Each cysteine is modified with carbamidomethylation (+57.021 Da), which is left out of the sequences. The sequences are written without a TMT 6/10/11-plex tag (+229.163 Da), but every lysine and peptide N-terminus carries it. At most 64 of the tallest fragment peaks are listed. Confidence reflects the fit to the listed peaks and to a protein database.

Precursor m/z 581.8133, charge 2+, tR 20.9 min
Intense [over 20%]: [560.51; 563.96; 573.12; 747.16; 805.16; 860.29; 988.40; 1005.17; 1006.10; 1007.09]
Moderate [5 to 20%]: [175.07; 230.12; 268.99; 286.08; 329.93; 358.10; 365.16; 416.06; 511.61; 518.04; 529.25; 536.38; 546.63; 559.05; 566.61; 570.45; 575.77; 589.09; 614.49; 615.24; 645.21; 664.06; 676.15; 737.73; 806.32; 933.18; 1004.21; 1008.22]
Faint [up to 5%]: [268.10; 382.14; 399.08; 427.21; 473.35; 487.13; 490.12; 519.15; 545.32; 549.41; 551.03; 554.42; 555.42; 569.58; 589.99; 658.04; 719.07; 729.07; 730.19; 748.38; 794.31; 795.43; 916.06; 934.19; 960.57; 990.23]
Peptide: QCASAIQR 0.99
Error: -0.6 ppm; Protein's organism: Mus musculus; Measured neutral mass: 1161.612 Da
Assignments:
175.07,y(1)
416.06,y(3)
487.13,y(4)
645.21,y(6)
805.16,y(7)
358.10,b(1)
518.04,b(2)
589.09,b(3)
676.15,b(4)
747.16,b(5)
860.29,b(6)
988.40,b(7)
286.08,y(2)-NH3
399.08,y(3)-NH3
490.12,a(2)
573.12,p-H2O^2
519.15,b(2) M+1
806.32,y(7) M+1

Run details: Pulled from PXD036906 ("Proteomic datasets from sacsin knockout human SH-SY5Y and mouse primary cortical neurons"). This sample is of Mus musculus origin. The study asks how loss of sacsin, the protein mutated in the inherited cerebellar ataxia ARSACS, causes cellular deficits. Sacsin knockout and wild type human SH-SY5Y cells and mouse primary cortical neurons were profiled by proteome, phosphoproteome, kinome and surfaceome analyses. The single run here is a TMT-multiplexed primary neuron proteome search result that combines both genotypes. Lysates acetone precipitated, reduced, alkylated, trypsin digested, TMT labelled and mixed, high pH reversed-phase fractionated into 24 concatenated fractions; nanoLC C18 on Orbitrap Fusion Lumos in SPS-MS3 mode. The sample was digested using trypsin. Fragmented using CID. Expect fragment mass errors of up to 0.5 m/z.